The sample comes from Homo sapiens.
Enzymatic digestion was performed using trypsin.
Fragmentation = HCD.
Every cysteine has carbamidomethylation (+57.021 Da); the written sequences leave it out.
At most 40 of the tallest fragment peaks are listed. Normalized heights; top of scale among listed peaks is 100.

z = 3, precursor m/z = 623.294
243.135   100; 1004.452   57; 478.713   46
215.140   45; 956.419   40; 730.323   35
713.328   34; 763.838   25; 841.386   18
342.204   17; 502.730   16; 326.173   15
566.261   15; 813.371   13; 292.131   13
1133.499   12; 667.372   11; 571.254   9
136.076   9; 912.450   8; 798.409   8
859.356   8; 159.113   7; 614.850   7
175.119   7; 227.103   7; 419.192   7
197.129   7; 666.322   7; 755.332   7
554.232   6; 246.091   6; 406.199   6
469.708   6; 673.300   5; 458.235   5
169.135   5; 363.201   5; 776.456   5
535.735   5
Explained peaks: y(1) (175.119) | y(3) (363.201) | y(5) (673.300) | y(6) (730.323) | y(8) (956.419) | y(8)++ (478.713) | y(9)++ (535.735) | y(13)++ (763.838) | y(14)++ (813.371) | b(2) (243.135) | b(3) (342.204) | b(6) (667.372) | b(7) (798.409) | b(8) (912.450) | y(6)-CH4SO (666.322) | y(8)-H2O++ (469.708) | y(13)-NH3++ (755.332) | a(2) (215.140) | internal VP-CO (169.135) | internal VP (197.129) | internal PE (227.103) | internal MN (246.091) | internal EVP (326.173) | internal PVEMN (571.254) | imm Y (136.076)
Candidates, best first: {"LEVPVEMNPEGYM[Oxidation]TSR": "99%"}
Protein's organism: Homo sapiens
Neutral mass: 1866.860 Da